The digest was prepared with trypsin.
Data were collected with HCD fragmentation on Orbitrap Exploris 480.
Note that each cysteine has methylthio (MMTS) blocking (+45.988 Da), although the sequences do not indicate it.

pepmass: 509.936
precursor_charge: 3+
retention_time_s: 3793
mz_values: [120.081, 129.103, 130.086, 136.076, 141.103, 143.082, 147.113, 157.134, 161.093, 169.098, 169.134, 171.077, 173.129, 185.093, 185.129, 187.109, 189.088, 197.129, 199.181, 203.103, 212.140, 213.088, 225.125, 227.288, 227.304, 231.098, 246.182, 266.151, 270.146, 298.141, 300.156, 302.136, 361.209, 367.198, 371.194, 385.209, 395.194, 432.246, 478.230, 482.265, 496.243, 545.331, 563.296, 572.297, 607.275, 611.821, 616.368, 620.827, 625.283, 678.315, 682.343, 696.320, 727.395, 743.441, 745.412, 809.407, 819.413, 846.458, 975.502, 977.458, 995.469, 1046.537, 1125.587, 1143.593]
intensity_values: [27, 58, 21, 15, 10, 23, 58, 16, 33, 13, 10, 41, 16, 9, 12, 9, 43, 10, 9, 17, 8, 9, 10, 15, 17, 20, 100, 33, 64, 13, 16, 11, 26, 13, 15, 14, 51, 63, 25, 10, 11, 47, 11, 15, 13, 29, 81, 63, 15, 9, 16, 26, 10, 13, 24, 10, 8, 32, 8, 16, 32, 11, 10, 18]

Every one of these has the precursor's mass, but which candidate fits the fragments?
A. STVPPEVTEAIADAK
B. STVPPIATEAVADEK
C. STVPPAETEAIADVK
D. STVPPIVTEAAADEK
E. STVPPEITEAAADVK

Option C. Matched b and y fragment ions: 8 for A, 8 for B, 17 for C, 8 for D and 11 for E.

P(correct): 99%
Assigned peaks:
- 147.113: y1
- 246.182: y2
- 361.209: y3
- 432.246: y4
- 545.331: y5
- 616.368: y6
- 745.412: y7
- 846.458: y8
- 975.502: y9
- 1046.537: y10
- 1143.593: y11
- 572.297: y11 2+
- 620.827: y12 2+
- 189.088: b2
- 385.209: b4
- 482.265: b5
- 682.343: b7
- 129.103: y1-H2O
- 130.086: y1-NH3
- 727.395: y7-H2O
- 1125.587: y11-H2O
- 563.296: y11-H2O 2+
- 611.821: y12-H2O 2+
- 171.077: b2-H2O
- 270.146: b3-H2O
- 367.198: b4-H2O
- 161.093: a2
- 141.103: internal-PA-CO
- 157.134: internal-AI-CO
- 169.098: internal-PA
- 169.134: internal-VP-CO
- 185.129: internal-AI
- 197.129: internal-VP
- 203.103: internal-ET-CO
- 213.088: internal-ET-H2O
- 231.098: internal-ET
- 266.151: internal-PPA
- 298.141: internal-PAE
- 300.156: internal-IAD
- 302.136: internal-AET
- 371.194: internal-AIAD
- 395.194: internal-PPAE
- 496.243: internal-PPAET
- 625.283: internal-PPAETE